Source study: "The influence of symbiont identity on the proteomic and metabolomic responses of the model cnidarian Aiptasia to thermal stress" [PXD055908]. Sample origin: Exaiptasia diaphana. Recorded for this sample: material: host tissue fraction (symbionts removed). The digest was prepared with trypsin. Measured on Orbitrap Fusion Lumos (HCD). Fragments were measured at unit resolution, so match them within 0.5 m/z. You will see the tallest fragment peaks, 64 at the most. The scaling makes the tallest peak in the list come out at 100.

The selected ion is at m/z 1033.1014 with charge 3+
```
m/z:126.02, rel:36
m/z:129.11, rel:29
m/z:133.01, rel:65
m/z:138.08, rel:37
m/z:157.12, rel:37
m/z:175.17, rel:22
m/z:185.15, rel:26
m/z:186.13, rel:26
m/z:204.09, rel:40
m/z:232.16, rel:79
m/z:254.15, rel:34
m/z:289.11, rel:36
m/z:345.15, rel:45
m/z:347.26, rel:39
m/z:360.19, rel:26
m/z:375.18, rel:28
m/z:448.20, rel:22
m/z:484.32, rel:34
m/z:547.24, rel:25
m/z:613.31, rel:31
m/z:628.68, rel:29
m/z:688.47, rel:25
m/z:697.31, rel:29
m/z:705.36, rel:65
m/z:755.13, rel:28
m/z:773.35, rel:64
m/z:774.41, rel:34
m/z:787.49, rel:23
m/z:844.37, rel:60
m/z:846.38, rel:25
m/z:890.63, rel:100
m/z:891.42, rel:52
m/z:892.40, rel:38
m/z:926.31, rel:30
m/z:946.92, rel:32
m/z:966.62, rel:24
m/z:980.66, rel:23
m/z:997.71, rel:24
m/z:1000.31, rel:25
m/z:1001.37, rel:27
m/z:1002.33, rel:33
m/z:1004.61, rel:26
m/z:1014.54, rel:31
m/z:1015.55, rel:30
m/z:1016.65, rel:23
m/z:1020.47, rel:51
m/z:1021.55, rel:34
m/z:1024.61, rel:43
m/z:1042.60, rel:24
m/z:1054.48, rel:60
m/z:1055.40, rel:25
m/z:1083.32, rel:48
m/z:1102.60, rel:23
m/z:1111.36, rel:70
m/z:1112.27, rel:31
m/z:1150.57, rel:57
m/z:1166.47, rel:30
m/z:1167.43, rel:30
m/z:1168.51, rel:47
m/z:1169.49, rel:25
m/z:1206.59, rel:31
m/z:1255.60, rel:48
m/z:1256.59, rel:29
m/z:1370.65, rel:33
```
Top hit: ALC(cam)AGFEQGGVDAC(cam)QYDSGGPLAC(cam)EHDGR - high, 99%
Modified residues: carbamidomethylation on C3, carbamidomethylation on C14 and carbamidomethylation on C24 | Molecular formula: C126H189N39O47S3 | Precursor error: +2.0 ppm | Bond coverage: 16 of 28 | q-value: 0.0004 | Residues whose order the peaks leave open: A1-L2, A4-E7, Q8-V11, A13-Y16, P21-L22
Peak identities:
157.12  a2 or y1-H2O
175.17  y1
185.15  b2
232.16  y2
345.15  b3
347.26  y3
375.18  b7++
484.32  y4
613.31  y5
697.31  y19-H2O+++ or y19-NH3+++
773.35  y6
774.41  y6 13C
844.37  y7
946.92  y17++
1004.61  y18++
1054.48  y9
1055.40  y9 13C
1111.36  y21++ or y10
1168.51  y11
1169.49  y11 13C
1255.60  y12
1256.59  y12 13C
1370.65  y13